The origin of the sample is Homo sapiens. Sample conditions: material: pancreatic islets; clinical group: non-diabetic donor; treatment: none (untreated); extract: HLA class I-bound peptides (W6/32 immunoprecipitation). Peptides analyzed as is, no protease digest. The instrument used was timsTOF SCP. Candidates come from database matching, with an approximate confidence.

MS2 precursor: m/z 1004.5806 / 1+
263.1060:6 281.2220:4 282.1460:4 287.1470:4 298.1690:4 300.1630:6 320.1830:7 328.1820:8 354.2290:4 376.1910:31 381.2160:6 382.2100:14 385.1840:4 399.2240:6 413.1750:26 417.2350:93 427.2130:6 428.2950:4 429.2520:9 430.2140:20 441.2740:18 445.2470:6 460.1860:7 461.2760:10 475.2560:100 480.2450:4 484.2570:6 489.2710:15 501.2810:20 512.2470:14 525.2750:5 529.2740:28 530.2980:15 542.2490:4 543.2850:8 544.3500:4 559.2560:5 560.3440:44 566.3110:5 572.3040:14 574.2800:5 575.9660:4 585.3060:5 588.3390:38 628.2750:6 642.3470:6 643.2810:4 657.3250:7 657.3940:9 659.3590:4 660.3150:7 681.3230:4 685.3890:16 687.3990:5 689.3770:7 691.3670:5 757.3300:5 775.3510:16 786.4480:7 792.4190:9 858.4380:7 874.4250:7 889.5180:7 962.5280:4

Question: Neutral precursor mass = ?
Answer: First m/z − 1.00728, then × 1: 1003.573 Da.

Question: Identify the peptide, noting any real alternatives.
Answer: VIFDLPTTV
Assignment confidence: 99%

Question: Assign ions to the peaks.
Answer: 320.1830 y3; 376.1910 int. IFD; 399.2240 y4-H2O; 417.2350 y4; 427.2130 int. DLPT; 475.2560 b4; 489.2710 int. IFDL; 560.3440 a5; 588.3390 b5; 657.3940 a6; 685.3890 b6; 786.4480 b7; 792.4190 y7
Another precursor seems to contribute: FPANVMDVI [z=1] - 430.2140 b4; 529.2740 b5; 660.3150 b6; 775.3510 b7; 858.4380 y8; 874.4250 b8